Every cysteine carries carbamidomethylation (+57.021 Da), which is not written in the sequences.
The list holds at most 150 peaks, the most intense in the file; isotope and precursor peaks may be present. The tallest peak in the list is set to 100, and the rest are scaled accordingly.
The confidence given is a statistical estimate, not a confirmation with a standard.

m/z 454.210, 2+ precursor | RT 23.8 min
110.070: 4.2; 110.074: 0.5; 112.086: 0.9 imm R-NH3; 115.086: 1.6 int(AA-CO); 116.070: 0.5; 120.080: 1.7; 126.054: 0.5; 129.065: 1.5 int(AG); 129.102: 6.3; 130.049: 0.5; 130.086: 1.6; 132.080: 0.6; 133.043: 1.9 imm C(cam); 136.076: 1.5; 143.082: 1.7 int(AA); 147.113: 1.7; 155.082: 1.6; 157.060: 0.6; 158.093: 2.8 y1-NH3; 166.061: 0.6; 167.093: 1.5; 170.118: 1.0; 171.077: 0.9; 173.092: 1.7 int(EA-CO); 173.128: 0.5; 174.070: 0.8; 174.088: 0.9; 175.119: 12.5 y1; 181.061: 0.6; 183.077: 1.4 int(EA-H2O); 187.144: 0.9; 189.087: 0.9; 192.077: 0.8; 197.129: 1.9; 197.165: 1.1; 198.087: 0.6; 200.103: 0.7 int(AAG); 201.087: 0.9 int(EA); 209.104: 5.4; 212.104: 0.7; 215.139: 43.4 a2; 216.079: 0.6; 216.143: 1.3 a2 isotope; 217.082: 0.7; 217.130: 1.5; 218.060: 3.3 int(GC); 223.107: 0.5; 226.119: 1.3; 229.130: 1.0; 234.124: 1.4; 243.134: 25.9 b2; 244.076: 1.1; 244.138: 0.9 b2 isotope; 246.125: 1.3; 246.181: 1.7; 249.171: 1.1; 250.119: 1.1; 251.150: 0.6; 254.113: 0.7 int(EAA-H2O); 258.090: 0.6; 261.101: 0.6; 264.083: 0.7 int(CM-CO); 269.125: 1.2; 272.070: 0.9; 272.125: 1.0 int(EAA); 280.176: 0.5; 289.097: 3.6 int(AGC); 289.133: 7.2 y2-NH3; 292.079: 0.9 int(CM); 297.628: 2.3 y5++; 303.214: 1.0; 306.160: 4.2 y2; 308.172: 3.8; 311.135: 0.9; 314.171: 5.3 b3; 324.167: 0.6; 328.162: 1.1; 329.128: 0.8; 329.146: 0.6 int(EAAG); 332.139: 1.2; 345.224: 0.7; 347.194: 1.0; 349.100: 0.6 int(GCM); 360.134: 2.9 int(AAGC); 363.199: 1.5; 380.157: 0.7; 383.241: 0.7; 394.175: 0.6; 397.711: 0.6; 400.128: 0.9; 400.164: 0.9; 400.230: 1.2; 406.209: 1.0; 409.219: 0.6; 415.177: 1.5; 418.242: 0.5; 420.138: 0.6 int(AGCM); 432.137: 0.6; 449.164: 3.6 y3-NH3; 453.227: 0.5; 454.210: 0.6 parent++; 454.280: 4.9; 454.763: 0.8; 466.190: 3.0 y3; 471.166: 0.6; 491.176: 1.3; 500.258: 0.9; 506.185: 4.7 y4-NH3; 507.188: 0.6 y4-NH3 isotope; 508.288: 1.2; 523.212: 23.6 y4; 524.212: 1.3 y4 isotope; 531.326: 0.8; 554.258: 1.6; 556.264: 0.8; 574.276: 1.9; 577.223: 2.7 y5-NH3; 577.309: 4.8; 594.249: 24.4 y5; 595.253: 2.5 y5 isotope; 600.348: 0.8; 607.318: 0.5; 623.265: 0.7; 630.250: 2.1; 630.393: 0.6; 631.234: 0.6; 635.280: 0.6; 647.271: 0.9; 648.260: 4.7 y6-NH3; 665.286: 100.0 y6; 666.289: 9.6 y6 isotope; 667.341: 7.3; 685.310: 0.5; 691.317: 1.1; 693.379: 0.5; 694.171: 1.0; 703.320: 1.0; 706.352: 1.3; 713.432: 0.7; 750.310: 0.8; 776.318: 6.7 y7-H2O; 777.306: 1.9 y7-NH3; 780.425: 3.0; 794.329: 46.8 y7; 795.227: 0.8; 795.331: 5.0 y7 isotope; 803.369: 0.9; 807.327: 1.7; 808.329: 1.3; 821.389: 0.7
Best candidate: IEAAGCMR
How sure: 0.99
Other possibilities: -
Molecular formula: C35H62N12O12S2
Explained intensity: 74%
Backbone bonds with an ion: 7 of 7
Order not fixed by the main ion series: none

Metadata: In terms of species, the sample is from Homo sapiens. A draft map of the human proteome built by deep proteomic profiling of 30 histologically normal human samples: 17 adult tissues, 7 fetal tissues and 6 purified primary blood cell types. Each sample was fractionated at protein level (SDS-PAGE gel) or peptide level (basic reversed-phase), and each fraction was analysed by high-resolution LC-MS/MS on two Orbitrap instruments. Conditions of this sample: clinical group: histologically normal; time: adult; material: heart; extract: SDS-PAGE gel protein fractionation; method: gel fractionation, LTQ Orbitrap Elite; fraction: 02. The peptides result from digestion with trypsin. Fragmentation | HCD.